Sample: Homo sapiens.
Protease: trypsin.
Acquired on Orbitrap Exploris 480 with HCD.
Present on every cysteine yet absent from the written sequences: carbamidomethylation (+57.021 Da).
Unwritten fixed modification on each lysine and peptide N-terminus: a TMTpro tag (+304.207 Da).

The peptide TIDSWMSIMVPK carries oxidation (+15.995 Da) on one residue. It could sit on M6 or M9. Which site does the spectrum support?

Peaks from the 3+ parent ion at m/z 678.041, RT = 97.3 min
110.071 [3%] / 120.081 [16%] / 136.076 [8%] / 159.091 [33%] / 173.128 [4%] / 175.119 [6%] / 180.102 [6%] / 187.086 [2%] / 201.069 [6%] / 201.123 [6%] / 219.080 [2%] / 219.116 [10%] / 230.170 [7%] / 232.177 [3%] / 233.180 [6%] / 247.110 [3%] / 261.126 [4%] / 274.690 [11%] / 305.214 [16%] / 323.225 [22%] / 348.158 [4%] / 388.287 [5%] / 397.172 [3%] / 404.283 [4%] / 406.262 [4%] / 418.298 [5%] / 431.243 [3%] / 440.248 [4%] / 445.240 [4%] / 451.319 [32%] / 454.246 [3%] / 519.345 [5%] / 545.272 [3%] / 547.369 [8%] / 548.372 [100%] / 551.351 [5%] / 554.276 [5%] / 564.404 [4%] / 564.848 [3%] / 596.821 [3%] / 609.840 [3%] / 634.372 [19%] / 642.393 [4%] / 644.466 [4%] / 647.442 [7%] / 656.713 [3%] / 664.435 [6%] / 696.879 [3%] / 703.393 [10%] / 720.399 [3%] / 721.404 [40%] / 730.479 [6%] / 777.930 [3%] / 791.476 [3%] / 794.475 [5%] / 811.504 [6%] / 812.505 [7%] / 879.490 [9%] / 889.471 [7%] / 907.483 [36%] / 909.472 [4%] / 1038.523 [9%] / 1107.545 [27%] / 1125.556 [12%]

The modification resides on M9; written in full, TIDSWMSIM[Oxidation]VPK. M9 fits y4 at 794.475, b6 at 1038.523 and b7 at 1125.556; the alternative, M6, fails to.

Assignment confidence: 99%
Peak assignments:
* 451.319 = y1 +K
* 548.372 = y2 +P
* 274.690 = y2++
* 647.442 = y3 +V
* 794.475 = y4 +M[Oxidation]
* 406.262 = b1 +T
* 519.345 = b2 +I
* 634.372 = b3 +D
* 721.404 = b4 +S
* 907.483 = b5 +W
* 1038.523 = b6 +M
* 1125.556 = b7 +S
* 730.479 = y4-CH4SO
* 703.393 = b4-H2O
* 889.471 = b5-H2O
* 1107.545 = b7-H2O
* 879.490 = a5
* 173.128 = int. SI-CO
* 201.069 = int. MS-H2O
* 201.123 = int. SI
* 219.080 = int. MS
* 219.116 = int. M[Oxidation]V-CO
* 247.110 = int. M[Oxidation]V
* 261.126 = int. IM[Oxidation]
* 348.158 = int. SIM[Oxidation]
* 159.091 = imm(W)
* 305.214 = whole tag